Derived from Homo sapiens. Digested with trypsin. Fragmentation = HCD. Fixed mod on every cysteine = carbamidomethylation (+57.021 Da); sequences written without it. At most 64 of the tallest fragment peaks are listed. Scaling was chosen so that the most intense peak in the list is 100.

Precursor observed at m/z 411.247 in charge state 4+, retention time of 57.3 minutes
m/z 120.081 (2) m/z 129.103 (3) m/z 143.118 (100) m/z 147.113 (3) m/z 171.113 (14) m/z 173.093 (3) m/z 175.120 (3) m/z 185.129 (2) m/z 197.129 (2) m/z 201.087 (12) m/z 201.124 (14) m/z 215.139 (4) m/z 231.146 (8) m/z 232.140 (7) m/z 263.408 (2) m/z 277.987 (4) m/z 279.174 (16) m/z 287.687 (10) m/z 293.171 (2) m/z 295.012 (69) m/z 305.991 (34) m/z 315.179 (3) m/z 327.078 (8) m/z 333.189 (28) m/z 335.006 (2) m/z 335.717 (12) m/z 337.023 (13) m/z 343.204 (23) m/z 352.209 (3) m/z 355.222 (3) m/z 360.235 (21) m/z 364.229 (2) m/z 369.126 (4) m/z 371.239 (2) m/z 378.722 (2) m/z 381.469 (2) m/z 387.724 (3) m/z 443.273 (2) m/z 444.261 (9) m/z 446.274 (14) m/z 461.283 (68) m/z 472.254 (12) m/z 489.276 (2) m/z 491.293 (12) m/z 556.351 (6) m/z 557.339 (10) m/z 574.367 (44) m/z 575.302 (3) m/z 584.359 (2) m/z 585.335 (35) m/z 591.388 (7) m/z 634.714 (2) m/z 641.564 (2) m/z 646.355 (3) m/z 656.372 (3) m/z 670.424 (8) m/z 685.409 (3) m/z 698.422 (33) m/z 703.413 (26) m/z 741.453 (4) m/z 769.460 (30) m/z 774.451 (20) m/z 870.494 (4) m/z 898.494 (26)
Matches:
#1 GLSVREILAELTGRK - 99%
PTMs: none | Formula: C71H128N22O22 | Calculated mass: 1640.9574 Da | Source protein: Pyruvate dehydrogenase E1 component subunit alpha, somatic form, mitochondrial (PDHA1, P08559) | Protein positions: 128-142 | Organism: Homo sapiens
Fragment assignments:
m/z 143.118: a2+
m/z 461.283: y4+
m/z 574.367: y5+
m/z 703.413: y6+
m/z 343.204: y3-NH3+
m/z 360.235: y3+
m/z 774.451: y7+
m/z 279.174: y5-NH3++
m/z 201.124: int(LS)
m/z 171.113: b2+
m/z 472.254: int(SVRE)
m/z 491.293: y13+++
m/z 201.087: int(AE)
m/z 557.339: y5-NH3+
m/z 287.687: y5++
m/z 231.146: y4++
m/z 556.351: y5-H2O+
m/z 215.139: int(LT)
m/z 870.494: y8-NH3+
m/z 352.209: y6++
m/z 315.179: int(TGR)
m/z 173.093: int(AE-CO)
m/z 387.724: y7++
m/z 147.113: y1+
m/z 129.103: y1-H2O+
m/z 443.273: y4-H2O+
m/z 185.129: int(LA)
m/z 197.129: int(LT-H2O)
m/z 378.722: y7-H2O++